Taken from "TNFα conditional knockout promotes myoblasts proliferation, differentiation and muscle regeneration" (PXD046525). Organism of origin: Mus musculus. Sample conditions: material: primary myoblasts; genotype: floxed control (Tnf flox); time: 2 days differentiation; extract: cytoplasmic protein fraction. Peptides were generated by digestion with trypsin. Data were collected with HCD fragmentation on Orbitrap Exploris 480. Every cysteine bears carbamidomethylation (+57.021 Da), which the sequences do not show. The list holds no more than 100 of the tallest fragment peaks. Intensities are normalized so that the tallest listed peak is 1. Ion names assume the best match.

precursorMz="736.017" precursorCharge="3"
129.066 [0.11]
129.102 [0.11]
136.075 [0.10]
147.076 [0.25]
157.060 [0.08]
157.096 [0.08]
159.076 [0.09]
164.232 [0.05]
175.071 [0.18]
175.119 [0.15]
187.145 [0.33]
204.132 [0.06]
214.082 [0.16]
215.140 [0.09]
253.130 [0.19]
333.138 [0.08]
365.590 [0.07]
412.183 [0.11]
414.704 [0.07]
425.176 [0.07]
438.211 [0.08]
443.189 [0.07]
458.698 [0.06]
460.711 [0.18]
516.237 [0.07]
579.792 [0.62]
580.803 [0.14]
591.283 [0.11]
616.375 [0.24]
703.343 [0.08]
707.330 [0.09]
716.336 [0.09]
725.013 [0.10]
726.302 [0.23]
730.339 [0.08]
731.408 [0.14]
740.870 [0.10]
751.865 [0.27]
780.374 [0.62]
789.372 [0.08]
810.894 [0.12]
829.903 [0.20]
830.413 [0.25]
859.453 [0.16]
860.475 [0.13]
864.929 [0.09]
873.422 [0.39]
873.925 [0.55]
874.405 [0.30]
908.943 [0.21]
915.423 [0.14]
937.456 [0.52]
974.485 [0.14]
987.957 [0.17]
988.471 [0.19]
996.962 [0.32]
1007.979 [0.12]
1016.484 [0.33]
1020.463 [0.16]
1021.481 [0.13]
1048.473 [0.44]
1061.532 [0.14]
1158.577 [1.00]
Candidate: unassigned
Neutral mass: 2205.029 Da